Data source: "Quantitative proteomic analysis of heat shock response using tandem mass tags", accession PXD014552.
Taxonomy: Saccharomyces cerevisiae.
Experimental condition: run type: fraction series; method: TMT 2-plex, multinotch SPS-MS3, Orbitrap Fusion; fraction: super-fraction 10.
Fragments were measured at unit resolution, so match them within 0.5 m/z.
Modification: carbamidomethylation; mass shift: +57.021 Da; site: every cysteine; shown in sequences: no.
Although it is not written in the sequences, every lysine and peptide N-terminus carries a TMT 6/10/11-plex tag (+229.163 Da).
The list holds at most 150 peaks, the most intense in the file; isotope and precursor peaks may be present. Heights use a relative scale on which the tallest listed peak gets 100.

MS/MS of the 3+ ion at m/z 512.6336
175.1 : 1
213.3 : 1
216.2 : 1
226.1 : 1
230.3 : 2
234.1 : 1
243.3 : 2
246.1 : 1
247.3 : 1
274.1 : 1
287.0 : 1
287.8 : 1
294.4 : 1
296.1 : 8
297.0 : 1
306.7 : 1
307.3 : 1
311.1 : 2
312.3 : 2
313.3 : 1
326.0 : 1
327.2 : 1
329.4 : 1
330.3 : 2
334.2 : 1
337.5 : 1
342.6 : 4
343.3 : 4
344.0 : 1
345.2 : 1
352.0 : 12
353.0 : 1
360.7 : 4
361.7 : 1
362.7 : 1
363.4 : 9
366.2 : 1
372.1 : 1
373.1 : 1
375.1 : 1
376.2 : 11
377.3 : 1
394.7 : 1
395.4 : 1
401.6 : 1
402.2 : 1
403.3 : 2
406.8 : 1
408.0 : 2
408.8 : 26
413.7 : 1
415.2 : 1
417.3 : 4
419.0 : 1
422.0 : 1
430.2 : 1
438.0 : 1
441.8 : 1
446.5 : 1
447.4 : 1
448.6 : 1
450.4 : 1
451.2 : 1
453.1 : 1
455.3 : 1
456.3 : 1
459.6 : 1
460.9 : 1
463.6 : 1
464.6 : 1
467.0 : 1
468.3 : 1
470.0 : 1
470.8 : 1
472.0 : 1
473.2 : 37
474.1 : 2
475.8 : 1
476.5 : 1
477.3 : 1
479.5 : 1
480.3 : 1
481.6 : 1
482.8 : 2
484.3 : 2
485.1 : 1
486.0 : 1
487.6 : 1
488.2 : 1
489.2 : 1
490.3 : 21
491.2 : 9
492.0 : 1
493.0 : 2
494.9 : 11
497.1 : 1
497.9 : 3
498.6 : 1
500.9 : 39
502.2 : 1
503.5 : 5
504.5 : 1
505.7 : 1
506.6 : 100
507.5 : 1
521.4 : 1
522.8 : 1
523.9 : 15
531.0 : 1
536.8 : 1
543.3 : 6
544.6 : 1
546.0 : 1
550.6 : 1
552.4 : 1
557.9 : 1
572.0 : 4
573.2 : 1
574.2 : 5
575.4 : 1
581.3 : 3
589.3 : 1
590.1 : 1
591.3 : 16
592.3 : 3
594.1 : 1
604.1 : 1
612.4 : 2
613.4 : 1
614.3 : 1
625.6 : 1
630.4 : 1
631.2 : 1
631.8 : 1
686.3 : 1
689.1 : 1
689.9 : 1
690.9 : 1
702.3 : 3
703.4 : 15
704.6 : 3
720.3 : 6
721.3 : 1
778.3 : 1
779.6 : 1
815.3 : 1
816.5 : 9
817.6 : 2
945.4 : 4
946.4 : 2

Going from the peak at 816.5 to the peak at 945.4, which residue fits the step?
That is a gap of 128.9, so it matches glutamate (E) (residue mass 129.0).

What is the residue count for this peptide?
Residues: 9.

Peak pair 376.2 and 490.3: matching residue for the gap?
The separation is 114.1, consistent with asparagine (N) at residue mass 114.0.

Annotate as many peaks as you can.
parent-H2O+++ 506.6; b6++ 473.2; b5++ 408.8; y2 490.3; y3 591.3; b7++ 523.9; b4 703.4; y1 376.2; y2 13C 491.2; b5 816.5; y3++ 296.1; b3 543.3; y4 720.3; y3-NH3 574.2; b6 945.4; y4++ 360.7; y5++ 417.3; b4-H2O++ 343.3; y3 13C 592.3; b5 13C 817.6; b6 13C 946.4; y1 13C 377.3; y4 13C 721.3

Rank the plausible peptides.
#1 SIICIETNK [99%]

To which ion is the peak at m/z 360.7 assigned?
m/z 360.7 is identified as y4++, representing the last 4 residues (ETNK), charge 2+.

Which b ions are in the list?
b3, b4, b5, b6 and b7.